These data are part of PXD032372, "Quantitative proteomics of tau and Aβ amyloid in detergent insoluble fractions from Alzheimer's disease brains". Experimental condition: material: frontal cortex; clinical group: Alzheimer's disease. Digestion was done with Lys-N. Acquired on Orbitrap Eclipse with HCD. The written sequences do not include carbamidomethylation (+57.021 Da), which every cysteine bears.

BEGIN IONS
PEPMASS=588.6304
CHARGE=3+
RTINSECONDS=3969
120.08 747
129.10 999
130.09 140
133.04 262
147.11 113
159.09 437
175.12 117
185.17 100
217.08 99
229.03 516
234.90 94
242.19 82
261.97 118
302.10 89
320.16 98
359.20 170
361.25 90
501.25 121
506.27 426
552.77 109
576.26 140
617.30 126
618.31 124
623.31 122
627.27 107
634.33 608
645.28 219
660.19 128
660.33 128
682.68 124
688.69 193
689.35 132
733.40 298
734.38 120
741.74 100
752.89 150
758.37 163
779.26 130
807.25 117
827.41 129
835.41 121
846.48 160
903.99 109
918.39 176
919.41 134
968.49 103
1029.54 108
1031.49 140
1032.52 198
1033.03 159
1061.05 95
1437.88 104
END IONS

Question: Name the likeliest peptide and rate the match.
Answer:
1. KQEDGSLCLVQFPSR (prob. 99%)

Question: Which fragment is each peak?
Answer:
b2-H2O²⁺	120.08
y5	634.33
y4	506.27
y6	733.40
imm(C(cam))	133.04
b6	645.28
b8	918.39
y3	359.20
b7	758.37
y7	846.48
b9	1031.49
y5-NH3	617.30
CLVQ internal	501.25
y1	175.12
b6-H2O	627.27
EDG internal	302.10

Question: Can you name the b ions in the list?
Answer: b6, b7, b8 and b9.

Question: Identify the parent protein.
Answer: Signal recognition particle 19 kDa protein (SRP19, P09132), residues 87 to 101.

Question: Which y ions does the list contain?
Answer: y1, y3, y4, y5, y6 and y7.

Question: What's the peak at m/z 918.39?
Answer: The ion at m/z 918.39 is b8, corresponding to the first 8 residues (KQEDGSLC), charge 1+.